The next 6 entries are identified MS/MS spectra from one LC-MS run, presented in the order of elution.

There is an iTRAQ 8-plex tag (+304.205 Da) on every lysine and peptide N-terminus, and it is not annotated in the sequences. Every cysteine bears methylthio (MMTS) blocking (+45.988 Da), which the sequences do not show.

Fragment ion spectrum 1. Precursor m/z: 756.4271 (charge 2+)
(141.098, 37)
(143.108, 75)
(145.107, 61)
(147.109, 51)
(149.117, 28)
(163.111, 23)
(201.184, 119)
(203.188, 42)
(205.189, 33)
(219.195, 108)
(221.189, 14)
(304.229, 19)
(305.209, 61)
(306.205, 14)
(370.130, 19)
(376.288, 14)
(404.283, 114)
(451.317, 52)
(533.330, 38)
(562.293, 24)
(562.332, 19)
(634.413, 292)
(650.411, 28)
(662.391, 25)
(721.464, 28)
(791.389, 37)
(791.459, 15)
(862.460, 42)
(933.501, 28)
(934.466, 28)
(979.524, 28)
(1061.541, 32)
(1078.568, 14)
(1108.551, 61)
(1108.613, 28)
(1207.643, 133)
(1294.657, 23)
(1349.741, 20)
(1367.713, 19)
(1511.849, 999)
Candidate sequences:
1. VEEEAAQK	90%
Formula: C51[13C]14H110N16[15N]2O22
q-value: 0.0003
Order not fixed by the main ion series: none
Ions assigned: 376.288 (a(1)) | 404.283 (b(1)) | 451.317 (y(1)) | 533.330 (b(2)) | 650.411 (y(3)) | 721.464 (y(4)) | 862.460 (b(5)) | 933.501 (b(6)) | 979.524 (y(6)) | 1061.541 (b(7)) | 1511.849 (precursor)

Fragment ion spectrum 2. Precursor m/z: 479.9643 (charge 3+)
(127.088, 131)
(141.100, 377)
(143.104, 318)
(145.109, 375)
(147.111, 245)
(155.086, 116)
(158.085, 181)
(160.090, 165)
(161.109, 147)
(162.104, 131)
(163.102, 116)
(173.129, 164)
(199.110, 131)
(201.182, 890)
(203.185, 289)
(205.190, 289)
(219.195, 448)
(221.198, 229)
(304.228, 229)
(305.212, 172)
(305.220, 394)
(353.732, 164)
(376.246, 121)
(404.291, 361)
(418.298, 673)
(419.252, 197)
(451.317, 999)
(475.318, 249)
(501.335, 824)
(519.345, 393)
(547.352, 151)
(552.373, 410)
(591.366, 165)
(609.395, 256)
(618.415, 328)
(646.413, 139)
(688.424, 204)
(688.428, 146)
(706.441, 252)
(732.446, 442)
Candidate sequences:
1. LTVNPGTK	90%
Formula: C50[13C]14H112N16[15N]2O18
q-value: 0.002
Order not fixed by the main ion series: none
Ions assigned: 305.212 (tag ion) | 418.298 (b(1)) | 451.317 (y(1)) | 501.335 (b(2)-H2O) | 519.345 (b(2)) | 552.373 (y(2)) | 591.366 (y(3)-H2O) | 609.395 (y(3)) | 618.415 (b(3)) | 688.428 (y(4)-H2O) | 706.441 (y(4)) | 732.446 (b(4))

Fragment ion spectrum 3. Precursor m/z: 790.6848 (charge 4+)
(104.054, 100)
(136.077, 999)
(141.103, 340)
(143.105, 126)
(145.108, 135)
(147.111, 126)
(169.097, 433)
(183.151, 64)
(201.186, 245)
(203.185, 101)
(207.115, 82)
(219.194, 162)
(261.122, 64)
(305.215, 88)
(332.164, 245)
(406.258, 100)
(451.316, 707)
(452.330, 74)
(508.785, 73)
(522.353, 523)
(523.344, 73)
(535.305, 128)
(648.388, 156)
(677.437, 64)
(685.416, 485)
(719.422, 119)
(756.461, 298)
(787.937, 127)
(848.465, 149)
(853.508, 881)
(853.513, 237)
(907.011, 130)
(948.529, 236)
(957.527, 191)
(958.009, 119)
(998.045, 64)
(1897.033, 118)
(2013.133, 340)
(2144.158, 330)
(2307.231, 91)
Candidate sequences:
1. TELAEPIAIRPTSETVMYPAYAK	99%
Formula: C129[13C]14H231N33[15N]2O42S
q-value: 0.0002
Order not fixed by the main ion series: P6-E14
Ions assigned: 104.054 (immonium M) | 136.077 (immonium Y) | 141.103 (int(PA-CO)) | 169.097 (int(PA)) | 261.122 (int(YP)) | 332.164 (int(TVM)) | 406.258 (b(1)) | 451.316 (y(1)) | 508.785 (y(6)(2+)) | 522.353 (y(2)) | 535.305 (b(2)) | 648.388 (b(3)) | 685.416 (y(3)) | 719.422 (b(4)) | 756.461 (y(4)) | 848.465 (b(5)) | 853.508 (y(5)) | 907.011 (b(14)(2+)) | 948.529 (b(15)-H2O(2+)) | 957.527 (b(15)(2+)) | 998.045 (b(16)-H2O(2+)) | 1897.033 (b(15)-NH3) | 2013.133 (b(16)) | 2144.158 (b(17)) | 2307.231 (b(18))

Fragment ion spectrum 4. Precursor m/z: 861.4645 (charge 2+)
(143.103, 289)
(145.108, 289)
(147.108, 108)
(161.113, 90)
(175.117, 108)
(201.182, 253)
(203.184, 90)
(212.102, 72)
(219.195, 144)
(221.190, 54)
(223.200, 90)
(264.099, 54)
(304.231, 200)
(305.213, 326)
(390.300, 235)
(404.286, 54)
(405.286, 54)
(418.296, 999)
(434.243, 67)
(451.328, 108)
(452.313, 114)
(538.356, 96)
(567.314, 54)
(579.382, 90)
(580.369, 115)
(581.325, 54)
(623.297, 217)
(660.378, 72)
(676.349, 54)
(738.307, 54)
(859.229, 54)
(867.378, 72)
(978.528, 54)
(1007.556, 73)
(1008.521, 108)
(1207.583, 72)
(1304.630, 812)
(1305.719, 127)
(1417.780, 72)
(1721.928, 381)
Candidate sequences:
1. IPGGIIEDSCVLR	90%
Formula: C67[13C]7H128N19[15N]O22S2
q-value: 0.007
Order not fixed by the main ion series: G3-I6, E7-D8, S9-L12
Ions assigned: 175.117 (y(1)) | 212.102 (int(PGG)) | 305.213 (tag ion) | 390.300 (a(1)) | 418.296 (b(1)) | 567.314 (int(PGGIIE)) | 623.297 (y(5)) | 867.378 (y(7)) | 1207.583 (y(11)) | 1304.630 (y(12)) | 1721.928 (precursor)

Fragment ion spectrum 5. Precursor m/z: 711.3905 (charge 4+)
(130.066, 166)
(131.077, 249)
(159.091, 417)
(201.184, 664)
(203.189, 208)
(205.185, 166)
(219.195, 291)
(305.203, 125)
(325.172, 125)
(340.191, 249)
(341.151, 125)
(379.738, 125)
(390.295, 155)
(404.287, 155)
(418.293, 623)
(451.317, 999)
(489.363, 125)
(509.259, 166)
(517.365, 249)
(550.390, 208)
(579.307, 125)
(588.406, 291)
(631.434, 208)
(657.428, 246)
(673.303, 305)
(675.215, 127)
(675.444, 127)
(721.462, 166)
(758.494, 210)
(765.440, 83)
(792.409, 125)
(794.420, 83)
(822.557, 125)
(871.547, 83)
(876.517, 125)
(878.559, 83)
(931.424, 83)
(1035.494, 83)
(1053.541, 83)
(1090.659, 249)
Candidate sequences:
1. IVASTLSNPELFEEWTGNVK	90%
Formula: C115[13C]14H204N30[15N]2O39
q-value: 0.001
Order not fixed by the main ion series: T5-N8, P9-T16, G17-N18
Ions assigned: 159.091 (immonium W) | 340.191 (int(PEL)) | 390.295 (a(1)) | 418.293 (b(1)) | 451.317 (y(1)) | 489.363 (a(2)) | 517.365 (b(2)) | 550.390 (y(2)) | 588.406 (b(3)) | 657.428 (b(4)-H2O) | 675.444 (b(4)) | 721.462 (y(4)) | 871.547 (b(6)-H2O) | 1090.659 (b(8))

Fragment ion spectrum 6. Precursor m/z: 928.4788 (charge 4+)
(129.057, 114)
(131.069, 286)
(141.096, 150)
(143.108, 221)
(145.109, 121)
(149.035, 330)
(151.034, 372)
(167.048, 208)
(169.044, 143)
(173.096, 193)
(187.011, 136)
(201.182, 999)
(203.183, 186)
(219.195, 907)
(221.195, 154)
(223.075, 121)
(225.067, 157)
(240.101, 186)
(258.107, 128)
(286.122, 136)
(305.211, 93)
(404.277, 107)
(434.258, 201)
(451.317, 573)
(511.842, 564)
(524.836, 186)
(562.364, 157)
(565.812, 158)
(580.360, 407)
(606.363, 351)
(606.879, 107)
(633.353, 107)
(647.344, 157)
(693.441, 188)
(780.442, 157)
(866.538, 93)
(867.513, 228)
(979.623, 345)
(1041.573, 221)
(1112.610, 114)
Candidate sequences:
1. EKLCYVALDFENEM(+15.99)ATAASSSSLEK	90%
Formula: C139[13C]21H260N37[15N]3O53S3
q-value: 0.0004
Order not fixed by the main ion series: K2-L3, C4-A17
Ions assigned: 305.211 (tag ion) | 434.258 (b(1)) | 451.317 (y(1)) | 580.360 (y(2)) | 693.441 (y(3)) | 867.513 (y(5)) | 979.623 (b(3)) | 1041.573 (y(7)) | 1112.610 (y(8))

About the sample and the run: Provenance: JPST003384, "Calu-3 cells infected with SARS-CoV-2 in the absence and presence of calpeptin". Derived from Homo sapiens. Sample conditions: strain: Calu-3; material: cells. Peptides were produced with trypsin as the protease. Mass spectrometer used: TripleTOF 5600.